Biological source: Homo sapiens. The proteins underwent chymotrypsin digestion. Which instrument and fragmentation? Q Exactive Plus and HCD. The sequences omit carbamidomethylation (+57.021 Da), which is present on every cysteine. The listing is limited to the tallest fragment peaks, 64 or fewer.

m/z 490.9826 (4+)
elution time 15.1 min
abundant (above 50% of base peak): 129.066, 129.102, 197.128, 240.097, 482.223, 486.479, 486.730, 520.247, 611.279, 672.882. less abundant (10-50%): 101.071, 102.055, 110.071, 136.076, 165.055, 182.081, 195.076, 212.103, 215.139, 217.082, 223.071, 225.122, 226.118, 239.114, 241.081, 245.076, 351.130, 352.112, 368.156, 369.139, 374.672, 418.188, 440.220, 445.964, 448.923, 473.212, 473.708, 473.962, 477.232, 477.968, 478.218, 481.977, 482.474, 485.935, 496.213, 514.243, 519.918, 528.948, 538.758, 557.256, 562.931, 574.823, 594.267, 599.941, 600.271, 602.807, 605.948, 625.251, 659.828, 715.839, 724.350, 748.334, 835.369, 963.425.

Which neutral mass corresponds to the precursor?
1959.901 Da, found by subtracting 1.00728 from the m/z and multiplying the difference by 4.

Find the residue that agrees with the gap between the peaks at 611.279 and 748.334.
Spacing 137.055 -> histidine (H), residue mass 137.059.

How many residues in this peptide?
The peptide is 16 residues long.

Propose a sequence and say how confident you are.
QQEQENKIQSHSRGEY
Confidence in the match: 0.99

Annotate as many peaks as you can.
182.081 (y1), 611.279 (y5), 748.334 (y6), 374.672 (y6^2+), 835.369 (y7), 418.188 (y7^2+), 963.425 (y8), 538.758 (y9^2+), 602.807 (y10^2+), 659.828 (y11^2+), 440.220 (y11^3+), 724.350 (y12^2+), 473.212 (y8-H2O^2+), 473.708 (y8-NH3^2+), 715.839 (y12-NH3^2+), 239.114 (b2-H2O), 240.097 (b2-NH3), 368.156 (b3-H2O), 369.139 (b3-NH3), 496.213 (b4-H2O), 625.251 (b5-H2O), 101.071 (a1), 486.479 (p-H2O^4+), 486.730 (p-NH3^4+), 102.055 (imm. E), 110.071 (imm. H), 136.076 (imm. Y)

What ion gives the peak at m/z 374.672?
The ion observed at m/z 374.672 is y6^2+. It represents the last 6 residues (HSRGEY), charge 2+.

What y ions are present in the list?
y1, y5, y6, y7, y8, y9, y10, y11 and y12.

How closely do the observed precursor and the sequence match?
theoretical_mz=490.9831; error=-1.1 ppm.

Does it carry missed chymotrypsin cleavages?
Missed sites: 0.